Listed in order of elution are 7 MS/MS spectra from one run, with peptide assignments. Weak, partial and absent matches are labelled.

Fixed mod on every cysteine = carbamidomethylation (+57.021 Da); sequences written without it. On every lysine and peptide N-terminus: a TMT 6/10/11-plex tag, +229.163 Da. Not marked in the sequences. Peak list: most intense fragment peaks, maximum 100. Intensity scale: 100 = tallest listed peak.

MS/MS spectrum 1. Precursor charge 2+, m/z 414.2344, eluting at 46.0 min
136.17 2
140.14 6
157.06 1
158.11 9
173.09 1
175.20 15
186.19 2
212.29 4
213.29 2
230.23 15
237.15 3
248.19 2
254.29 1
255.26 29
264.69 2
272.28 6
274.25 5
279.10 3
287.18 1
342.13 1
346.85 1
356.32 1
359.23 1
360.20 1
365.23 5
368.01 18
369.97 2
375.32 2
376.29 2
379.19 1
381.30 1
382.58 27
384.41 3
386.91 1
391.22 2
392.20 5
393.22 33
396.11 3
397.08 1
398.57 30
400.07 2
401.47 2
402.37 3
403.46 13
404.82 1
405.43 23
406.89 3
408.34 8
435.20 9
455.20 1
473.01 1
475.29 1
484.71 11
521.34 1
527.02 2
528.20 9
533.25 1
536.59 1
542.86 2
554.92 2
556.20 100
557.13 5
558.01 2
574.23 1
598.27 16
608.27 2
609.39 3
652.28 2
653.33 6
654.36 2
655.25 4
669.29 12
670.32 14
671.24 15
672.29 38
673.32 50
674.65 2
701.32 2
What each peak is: nothing assigned
Peptide candidates: no peptide assigned

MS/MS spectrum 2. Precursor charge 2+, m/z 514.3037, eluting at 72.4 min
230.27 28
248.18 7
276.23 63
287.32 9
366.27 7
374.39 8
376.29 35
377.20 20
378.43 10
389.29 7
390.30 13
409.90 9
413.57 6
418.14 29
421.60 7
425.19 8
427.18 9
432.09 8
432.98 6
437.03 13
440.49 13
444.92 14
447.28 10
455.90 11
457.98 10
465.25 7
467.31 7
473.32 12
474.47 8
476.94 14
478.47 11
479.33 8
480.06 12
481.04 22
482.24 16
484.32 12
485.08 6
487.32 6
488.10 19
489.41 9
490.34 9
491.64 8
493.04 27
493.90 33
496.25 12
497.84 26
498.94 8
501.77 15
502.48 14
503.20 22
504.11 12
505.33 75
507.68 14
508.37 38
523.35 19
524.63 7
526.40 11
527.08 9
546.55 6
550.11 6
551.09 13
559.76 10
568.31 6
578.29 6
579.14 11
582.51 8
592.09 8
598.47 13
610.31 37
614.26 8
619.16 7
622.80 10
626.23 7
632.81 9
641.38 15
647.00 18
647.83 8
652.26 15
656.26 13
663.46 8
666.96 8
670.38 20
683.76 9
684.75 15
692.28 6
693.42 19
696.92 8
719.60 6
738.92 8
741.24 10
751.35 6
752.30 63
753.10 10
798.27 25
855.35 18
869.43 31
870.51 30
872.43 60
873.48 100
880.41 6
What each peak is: nothing assigned
Peptide candidates: unknown

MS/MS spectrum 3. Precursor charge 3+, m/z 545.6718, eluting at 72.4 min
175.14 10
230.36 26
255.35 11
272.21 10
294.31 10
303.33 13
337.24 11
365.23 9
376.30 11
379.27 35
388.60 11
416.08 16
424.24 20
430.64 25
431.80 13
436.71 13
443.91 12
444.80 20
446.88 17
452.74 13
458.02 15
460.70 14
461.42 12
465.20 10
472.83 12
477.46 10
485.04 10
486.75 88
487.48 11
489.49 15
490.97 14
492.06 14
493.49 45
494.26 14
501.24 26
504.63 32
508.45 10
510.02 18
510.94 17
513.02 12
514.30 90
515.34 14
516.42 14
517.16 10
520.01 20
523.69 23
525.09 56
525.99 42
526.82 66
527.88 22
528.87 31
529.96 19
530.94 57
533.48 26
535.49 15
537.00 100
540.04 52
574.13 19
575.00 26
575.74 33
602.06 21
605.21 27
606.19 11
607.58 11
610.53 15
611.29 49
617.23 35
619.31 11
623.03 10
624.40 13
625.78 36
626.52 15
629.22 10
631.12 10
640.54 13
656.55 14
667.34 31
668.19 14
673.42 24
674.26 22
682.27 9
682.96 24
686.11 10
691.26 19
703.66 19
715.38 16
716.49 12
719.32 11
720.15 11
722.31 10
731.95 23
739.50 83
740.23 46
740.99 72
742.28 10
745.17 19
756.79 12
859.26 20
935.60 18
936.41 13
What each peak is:
175.14 y1
272.21 y2
379.27 b3++
504.63 b5++
525.09 y10++
575.74 b7++
625.78 b8++
715.38 y7
739.50 b3-H2O
935.60 y9
936.41 y9 isotope
Peptide candidates:
- KIGYSAATLPR - 0.80
- something unlisted - 0.20

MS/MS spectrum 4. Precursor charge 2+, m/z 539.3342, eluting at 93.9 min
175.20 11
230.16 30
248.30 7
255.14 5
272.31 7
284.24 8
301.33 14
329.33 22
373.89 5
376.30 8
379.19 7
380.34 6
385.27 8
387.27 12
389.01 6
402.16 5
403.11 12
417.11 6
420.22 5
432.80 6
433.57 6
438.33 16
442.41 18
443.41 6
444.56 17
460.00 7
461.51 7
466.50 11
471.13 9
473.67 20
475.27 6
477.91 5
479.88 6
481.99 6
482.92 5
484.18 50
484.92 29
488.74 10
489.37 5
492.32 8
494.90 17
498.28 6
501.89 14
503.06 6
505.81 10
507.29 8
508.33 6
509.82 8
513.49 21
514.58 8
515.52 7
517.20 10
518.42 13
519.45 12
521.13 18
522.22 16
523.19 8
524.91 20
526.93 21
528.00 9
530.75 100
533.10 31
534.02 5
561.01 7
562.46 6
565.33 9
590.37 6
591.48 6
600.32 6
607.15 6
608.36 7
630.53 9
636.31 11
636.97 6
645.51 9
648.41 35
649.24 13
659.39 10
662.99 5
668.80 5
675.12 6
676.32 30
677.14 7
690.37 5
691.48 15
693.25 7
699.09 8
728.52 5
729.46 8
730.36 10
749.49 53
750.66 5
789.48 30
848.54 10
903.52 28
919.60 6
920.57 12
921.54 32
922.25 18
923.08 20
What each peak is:
175.20 y1
301.33 a1
329.33 b1
385.27 y3-NH3
402.16 y3
442.41 b2
443.41 b2 isotope
513.49 b3
514.58 b3 isotope
530.75 precursor-H2O++
565.33 y4
636.31 y5
676.32 b4
677.14 b4 isotope
749.49 y6
750.66 y6 isotope
789.48 b5
903.52 b6
Peptide candidates:
- VLAYLNR - 0.85
- something unlisted - 0.15
Theoretical neutral mass: 1076.6545 Da; Share of listed intensity explained: 30%; Stretches of unproven order: none

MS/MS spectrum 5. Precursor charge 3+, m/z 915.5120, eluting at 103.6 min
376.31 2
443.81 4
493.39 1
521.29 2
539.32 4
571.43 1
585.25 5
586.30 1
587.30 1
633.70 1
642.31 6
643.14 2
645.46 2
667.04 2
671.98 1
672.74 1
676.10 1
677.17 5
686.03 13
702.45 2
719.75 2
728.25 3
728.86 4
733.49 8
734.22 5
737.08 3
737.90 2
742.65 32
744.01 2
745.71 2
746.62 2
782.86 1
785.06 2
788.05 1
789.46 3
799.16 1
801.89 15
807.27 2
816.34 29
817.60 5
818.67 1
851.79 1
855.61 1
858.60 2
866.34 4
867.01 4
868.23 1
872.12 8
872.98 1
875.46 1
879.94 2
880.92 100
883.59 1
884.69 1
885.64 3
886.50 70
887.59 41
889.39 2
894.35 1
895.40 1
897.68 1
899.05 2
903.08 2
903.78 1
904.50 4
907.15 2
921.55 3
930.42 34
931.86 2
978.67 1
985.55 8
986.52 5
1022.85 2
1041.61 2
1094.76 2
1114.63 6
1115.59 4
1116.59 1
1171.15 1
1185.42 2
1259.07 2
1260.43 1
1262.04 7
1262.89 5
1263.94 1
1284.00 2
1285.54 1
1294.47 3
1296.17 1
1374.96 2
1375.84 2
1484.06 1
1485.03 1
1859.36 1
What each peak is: nothing assigned
Peptide candidates: unidentified

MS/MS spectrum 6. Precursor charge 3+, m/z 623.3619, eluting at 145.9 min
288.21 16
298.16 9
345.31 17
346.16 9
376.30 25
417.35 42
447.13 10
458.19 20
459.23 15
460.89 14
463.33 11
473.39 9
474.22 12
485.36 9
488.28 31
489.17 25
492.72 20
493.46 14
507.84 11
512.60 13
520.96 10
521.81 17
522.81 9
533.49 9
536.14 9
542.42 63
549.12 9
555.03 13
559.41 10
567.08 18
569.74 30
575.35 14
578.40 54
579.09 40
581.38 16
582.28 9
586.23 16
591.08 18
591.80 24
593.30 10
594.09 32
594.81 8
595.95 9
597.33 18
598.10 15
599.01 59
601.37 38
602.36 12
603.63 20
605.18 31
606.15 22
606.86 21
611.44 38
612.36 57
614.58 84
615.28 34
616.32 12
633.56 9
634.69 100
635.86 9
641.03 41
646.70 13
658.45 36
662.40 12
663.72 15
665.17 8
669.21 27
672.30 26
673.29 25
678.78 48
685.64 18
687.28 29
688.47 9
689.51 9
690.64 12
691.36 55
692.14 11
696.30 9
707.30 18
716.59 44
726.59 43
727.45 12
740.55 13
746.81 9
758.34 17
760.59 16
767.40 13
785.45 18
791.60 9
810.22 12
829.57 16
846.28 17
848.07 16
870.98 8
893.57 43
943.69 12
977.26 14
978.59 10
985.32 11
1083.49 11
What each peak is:
288.21 y2
417.35 y3
473.39 b2
488.28 y4
492.72 b7++
542.42 b8++
586.23 b3
599.01 b9++
601.37 y5
602.36 y5 isotope
634.69 b10++
672.30 y6
687.28 b4
688.47 b4 isotope
691.36 b11++
726.59 b12++
785.45 y7
1083.49 b8
Peptide candidates:
- QDLTPAEVIALAEIR - 0.98
Theoretical neutral mass: 1867.0618 Da; Share of listed intensity explained: 28%; Stretches of unproven order: Q1-D2, P5-E7, I14-R15

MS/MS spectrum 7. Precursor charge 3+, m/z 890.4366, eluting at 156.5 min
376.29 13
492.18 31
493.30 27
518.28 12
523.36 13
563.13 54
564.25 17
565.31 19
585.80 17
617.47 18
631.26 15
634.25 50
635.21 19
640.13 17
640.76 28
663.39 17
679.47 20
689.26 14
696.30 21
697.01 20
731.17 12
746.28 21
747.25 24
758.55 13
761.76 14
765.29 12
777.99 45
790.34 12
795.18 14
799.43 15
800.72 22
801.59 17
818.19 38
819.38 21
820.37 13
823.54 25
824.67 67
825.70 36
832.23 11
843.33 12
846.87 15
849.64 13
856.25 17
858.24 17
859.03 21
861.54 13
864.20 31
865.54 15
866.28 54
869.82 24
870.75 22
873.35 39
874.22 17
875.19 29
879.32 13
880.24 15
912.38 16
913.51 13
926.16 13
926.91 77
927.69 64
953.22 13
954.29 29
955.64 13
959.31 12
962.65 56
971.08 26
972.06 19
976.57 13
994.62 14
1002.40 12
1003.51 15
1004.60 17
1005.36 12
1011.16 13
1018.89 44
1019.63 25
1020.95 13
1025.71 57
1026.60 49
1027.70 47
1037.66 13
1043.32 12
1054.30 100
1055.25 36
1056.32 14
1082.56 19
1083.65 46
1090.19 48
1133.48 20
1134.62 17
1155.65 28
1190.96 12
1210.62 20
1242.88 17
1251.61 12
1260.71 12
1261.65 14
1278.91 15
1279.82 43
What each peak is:
492.18 y4
563.13 y5
564.25 y5 isotope
634.25 y6
635.21 y6 isotope
696.30 y13++
747.25 y7
765.29 b4
818.19 y8
819.38 y8 isotope
879.32 y17++
912.38 b5
926.91 b14++
953.22 y18++ or b15-H2O++
1003.51 y10
1018.89 b16++
1054.30 b17++
1082.56 b7
Peptide candidates:
- QYEDFLGPVMQENAALAAMADR - 0.98
Theoretical neutral mass: 2668.2828 Da; Share of listed intensity explained: 24%; Stretches of unproven order: Q1-D4, L6-G7, P8-V9, M10-E12, N13-A14, M19-R22

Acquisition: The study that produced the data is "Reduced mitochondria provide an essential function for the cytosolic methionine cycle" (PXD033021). Species sampled: Paratrimastix pyriformis. Sample details: material: cells; tmt channels: differential centrifugation subcellular fractions (LOPIT). Digestion enzyme: trypsin. Note that the data were acquired on Orbitrap Fusion with CID fragmentation. Fragment tolerance: 0.5 m/z.